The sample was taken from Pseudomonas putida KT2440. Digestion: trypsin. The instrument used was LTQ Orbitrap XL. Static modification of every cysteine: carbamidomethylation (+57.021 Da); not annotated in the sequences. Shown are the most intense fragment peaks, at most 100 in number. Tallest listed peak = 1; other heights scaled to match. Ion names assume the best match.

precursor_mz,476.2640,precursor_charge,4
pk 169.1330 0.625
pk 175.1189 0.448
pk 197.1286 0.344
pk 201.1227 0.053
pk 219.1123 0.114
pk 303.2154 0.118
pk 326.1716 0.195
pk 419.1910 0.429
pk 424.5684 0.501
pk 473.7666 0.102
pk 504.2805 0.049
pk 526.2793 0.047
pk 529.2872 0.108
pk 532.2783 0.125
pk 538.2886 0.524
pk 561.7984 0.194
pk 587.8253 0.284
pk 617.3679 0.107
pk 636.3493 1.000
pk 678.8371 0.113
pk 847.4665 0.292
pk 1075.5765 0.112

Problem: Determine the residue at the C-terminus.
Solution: R, arginine.

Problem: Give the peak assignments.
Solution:
- y1, 175.1189
- y2, 303.2154
- y5, 617.3679
- y7, 847.4665
- y8^2+, 473.7666
- y9, 1075.5765
- y9^2+, 538.2886
- y10^2+, 587.8253
- y11^2+, 636.3493
- y11^3+, 424.5684
- b2, 219.1123
- b4, 419.1910
- b5, 532.2783
- y9-H2O^2+, 529.2872
- a5, 504.2805
- internal VP-CO, 169.1330
- internal VP, 197.1286
- internal VT, 201.1227
- internal PVE, 326.1716

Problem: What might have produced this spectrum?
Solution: {"FAAEIVPVEVTEGKEKR": "confident"}

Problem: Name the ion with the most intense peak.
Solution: The signal at m/z 636.3493 is annotated y11^2+: the last 11 residues (PVEVTEGKEKR), charge 2+.